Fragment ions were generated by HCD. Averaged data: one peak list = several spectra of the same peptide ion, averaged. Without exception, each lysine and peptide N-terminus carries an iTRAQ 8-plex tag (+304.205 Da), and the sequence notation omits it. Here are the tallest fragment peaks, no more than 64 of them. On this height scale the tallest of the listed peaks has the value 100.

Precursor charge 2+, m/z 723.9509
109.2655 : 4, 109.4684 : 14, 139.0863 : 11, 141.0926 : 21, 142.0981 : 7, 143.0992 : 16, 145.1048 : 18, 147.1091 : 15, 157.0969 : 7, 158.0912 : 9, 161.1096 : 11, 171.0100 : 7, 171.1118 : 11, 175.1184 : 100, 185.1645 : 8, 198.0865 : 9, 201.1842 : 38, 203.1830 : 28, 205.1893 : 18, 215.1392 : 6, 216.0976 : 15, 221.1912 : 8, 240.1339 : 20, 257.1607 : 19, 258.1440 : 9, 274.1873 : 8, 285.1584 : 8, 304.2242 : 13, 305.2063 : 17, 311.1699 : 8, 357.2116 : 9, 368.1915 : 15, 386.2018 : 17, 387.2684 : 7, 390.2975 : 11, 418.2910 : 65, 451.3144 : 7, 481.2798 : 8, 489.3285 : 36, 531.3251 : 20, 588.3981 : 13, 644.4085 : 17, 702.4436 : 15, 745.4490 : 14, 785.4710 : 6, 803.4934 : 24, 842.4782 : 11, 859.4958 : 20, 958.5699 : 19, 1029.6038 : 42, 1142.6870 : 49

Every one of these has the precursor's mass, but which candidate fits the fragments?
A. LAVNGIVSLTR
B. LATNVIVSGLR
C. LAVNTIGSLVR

Candidate C, LAVNTIGSLVR. Ion matches (b and y): 9 for A, 8 for B and 14 for C.

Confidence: 99%
Fragment annotation: 175.12: y1, 274.19: y2, 387.27: y3, 531.33: y5, 644.41: y6, 745.45: y7, 859.50: y8, 958.57: y9, 1029.60: y10, 418.29: b1, 489.33: b2, 588.40: b3, 702.44: b4, 803.49: b5, 158.09: y1-NH3, 257.16: y2-NH3, 842.48: y8-NH3, 785.47: b5-H2O, 390.30: a1, 171.11: int AV, 198.09: int NT-H2O, 215.14: int TI, 216.10: int NT, 240.13: int IGS-H2O, 258.14: int IGS, 285.16: int AVN, 357.21: int GSLV, 386.20: int AVNT, 305.21: intact tag